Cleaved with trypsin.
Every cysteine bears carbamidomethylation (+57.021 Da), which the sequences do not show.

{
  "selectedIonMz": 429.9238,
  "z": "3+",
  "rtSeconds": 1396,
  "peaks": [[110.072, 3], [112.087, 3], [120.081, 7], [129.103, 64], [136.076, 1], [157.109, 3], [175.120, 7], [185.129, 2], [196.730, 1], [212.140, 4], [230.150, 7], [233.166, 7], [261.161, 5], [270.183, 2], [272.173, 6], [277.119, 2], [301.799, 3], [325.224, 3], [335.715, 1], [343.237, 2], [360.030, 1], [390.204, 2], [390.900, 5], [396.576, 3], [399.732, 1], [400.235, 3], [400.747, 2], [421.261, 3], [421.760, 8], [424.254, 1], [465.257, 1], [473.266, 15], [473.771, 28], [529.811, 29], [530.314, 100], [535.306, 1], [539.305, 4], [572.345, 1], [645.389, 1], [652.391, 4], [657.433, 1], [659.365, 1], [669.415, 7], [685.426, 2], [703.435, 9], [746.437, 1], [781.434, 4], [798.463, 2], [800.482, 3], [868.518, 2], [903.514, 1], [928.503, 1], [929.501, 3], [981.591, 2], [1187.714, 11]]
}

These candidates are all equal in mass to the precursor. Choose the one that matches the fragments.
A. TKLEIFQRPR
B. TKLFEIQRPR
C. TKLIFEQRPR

TKLFEIQRPR, listed as B. For the b and y ions, the match counts are 6 for A, 9 for B and 6 for C.

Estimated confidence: confident
Interpreted peaks: {"175.12": "y1", "272.17": "y2", "669.42": "y5", "798.46": "y6", "399.73": "y6(2+)", "473.27": "y7(2+)", "529.81": "y8(2+)", "230.15": "b2", "343.24": "b3", "157.11": "y1-18", "539.31": "y4-17", "652.39": "y5-17", "781.43": "y6-17", "928.50": "y7-17", "212.14": "b2-18", "325.22": "b3-18", "424.25": "p-17(3+)", "390.20": "int(LFE)", "112.09": "R-17 immonium", "120.08": "F immonium"}